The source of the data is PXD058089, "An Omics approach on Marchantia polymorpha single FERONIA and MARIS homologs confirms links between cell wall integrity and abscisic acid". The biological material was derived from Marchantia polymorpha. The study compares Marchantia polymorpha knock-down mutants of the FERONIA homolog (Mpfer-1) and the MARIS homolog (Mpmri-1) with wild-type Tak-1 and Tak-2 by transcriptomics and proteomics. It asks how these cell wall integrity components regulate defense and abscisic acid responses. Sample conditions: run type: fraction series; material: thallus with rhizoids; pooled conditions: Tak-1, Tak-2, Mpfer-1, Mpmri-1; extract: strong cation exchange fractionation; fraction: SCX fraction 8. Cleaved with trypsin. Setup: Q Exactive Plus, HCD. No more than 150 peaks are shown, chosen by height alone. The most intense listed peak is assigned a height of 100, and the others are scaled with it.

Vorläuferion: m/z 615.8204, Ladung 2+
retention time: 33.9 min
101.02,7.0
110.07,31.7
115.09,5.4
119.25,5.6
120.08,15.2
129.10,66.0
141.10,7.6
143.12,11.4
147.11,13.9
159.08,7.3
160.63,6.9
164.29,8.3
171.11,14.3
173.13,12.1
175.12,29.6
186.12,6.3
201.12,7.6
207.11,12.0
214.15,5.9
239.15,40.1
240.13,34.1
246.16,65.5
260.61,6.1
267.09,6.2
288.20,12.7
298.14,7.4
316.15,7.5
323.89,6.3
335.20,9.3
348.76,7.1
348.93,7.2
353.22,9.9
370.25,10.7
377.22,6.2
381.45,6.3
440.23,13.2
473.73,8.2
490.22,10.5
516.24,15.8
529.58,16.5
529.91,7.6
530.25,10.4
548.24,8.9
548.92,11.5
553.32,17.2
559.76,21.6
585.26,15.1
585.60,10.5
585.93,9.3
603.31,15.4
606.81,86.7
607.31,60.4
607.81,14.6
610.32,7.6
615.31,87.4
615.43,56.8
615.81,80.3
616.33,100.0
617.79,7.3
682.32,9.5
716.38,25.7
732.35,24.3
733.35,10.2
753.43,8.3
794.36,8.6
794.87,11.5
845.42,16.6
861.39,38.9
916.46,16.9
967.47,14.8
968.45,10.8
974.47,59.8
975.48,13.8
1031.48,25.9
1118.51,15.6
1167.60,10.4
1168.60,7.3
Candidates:
  QKLEEIEDAR (very strong, 99%)
Mods: none
Calculated mass: 1229.6252 Da
Mass error: +0.9 ppm
Share of listed intensity explained: 36%
Precursor neutral mass: 1229.626 Da
Residues whose order the peaks leave open: Q1-K2, E7-D8
Labelled peaks: 175.12 y1, 246.16 y2, 490.22 y4, 603.31 y5, 732.35 y6, 861.39 y7, 974.47 y8, 370.25 b3, 239.15 b2-H2O, 240.13 b2-NH3, 353.22 b3-NH3, 610.32 b5-H2O, 967.47 b8-H2O, 968.45 b8-NH3, 606.81 precursor-H2O(2+), 607.31 precursor-H2O(2+) iso1, 607.81 precursor-H2O(2+) iso2, 733.35 y6 iso1, 975.48 y8 iso1